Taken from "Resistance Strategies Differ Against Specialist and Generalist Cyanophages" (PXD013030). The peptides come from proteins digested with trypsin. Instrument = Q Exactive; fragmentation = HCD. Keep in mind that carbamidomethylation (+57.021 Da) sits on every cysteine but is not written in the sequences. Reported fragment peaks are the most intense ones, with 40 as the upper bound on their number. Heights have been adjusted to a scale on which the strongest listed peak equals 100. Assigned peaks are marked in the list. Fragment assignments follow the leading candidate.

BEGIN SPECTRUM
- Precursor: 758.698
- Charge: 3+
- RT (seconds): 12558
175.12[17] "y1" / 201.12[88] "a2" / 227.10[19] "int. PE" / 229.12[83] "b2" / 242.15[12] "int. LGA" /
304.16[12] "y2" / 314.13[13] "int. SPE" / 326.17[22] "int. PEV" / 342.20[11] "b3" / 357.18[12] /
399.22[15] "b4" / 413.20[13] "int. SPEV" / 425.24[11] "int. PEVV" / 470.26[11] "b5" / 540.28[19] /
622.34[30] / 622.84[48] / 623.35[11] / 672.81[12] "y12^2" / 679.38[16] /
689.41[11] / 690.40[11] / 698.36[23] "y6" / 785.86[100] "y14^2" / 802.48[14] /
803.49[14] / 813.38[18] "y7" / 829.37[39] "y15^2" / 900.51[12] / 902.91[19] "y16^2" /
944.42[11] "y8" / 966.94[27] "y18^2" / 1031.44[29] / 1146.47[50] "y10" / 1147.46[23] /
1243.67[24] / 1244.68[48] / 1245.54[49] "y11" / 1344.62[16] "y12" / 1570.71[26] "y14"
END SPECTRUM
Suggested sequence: DLLGAFSPEVVDSMDSAHVER [90%]
Modified residues: none
Elemental formula: C97H152N26O35S
Theoretical neutral mass: 2273.0634 Da
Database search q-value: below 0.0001
Stretches of unproven order: D1-L2, P8-E9, D12-S13, S16-V19